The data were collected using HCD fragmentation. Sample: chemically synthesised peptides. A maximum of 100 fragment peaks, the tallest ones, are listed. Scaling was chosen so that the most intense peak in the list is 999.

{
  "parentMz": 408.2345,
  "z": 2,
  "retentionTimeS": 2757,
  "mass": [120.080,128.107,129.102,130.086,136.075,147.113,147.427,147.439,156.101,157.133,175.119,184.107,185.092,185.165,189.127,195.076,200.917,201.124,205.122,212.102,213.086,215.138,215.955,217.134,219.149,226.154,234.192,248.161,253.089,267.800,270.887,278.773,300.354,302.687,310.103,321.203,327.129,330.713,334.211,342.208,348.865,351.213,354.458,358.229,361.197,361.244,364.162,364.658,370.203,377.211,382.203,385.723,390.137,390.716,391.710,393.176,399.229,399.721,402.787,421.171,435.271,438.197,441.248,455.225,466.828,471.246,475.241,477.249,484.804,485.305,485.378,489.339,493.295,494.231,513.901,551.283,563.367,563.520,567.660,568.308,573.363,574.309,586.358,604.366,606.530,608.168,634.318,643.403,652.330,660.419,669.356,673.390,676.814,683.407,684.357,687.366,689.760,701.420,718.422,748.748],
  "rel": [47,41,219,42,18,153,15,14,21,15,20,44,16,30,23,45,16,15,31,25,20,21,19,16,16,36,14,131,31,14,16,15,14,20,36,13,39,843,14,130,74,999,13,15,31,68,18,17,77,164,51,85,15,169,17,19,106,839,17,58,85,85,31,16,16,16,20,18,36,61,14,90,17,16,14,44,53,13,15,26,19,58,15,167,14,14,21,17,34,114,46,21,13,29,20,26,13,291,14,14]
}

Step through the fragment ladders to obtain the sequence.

Precursor neutral mass is 814.454 Da (m/z 408.2345, charge state 2+).

The y ladder begins at 19.018 (water plus a proton) and is read from the C-terminus:
y1 147.113: +128.095 = K
y2 248.161: +101.048 = T
y3 361.244: +113.083 = L/I
y4 489.339: +128.095 = K
y5 604.366: +115.027 = D
y6 701.420: +97.054 = P
MH+ minus the last y ion: 114.04 = N

The b ladder begins at 1.007 (a proton) and is read from the N-terminus:
b2 212.102: +211.095 = a gap consistent with N + P
b3 327.129: +115.027 = D
b4 455.225: +128.096 = K
b5 568.308: +113.083 = L/I
b6 669.356: +101.048 = T
Taking water and the last b ion from MH+ leaves 128.10 = K

Match = NPDKLTK, mass (calc.) = 814.455 Da. Telling L from I takes more than these masses.

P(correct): 99%
Peak annotations: 147.11 y1 | 248.16 y2 | 361.24 y3 | 489.34 y4 | 604.37 y5 | 302.69 y5²⁺ | 701.42 y6 | 351.21 y6²⁺ | 212.10 b2 | 327.13 b3 | 455.23 b4 | 568.31 b5 | 669.36 b6 | 129.10 y1-H2O | 130.09 y1-NH3 | 586.36 y5-H2O | 683.41 y6-H2O | 342.21 y6-H2O²⁺ | 195.08 b2-NH3 | 310.10 b3-NH3 | 438.20 b4-NH3 | 551.28 b5-NH3 | 652.33 b6-NH3 | 184.11 a2 | 399.23 precursor-H2O²⁺ | 399.72 precursor-NH3²⁺ | 185.09 PD-CO internal | 213.09 PD internal | 215.14 LT internal